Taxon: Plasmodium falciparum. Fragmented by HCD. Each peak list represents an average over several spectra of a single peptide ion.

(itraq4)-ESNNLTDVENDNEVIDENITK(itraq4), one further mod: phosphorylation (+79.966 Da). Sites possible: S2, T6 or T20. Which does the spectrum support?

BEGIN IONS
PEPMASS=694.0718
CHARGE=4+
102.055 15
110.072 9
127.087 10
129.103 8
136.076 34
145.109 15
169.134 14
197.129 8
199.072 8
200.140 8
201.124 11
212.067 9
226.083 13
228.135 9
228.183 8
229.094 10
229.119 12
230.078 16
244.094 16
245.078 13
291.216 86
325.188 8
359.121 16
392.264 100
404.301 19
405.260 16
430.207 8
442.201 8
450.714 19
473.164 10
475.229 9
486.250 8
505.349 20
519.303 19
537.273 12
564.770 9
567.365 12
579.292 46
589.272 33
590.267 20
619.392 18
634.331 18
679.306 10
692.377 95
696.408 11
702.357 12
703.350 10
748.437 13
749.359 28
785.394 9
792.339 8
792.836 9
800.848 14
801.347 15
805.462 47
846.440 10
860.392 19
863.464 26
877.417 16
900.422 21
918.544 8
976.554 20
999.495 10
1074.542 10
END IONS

Looking at b3 at 475.229, b4 at 589.272 and b5 at 702.357, the match is with T6, not with S2. The evidence from y2 at 392.264, y6 at 863.464 and y7 at 976.554 fits T6 and not T20. The modified site is T6, giving (itraq4)-ESNNLT(ph)DVENDNEVIDENITK(itraq4).

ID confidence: firm, 99%
Fragment matches:
102.055,imm(E)
145.109,cleaved tag
291.216,y1
359.121,internal END
392.264,y2
473.164,internal ENDN
475.229,b3
505.349,y3
589.272,b4
590.267,b4 M+1
619.392,y4
702.357,b5
703.350,b5 M+1
748.437,y5
785.394,b6-H3PO4
846.440,y6-NH3
863.464,y6
900.422,b7-H3PO4
976.554,y7
999.495,b8-H3PO4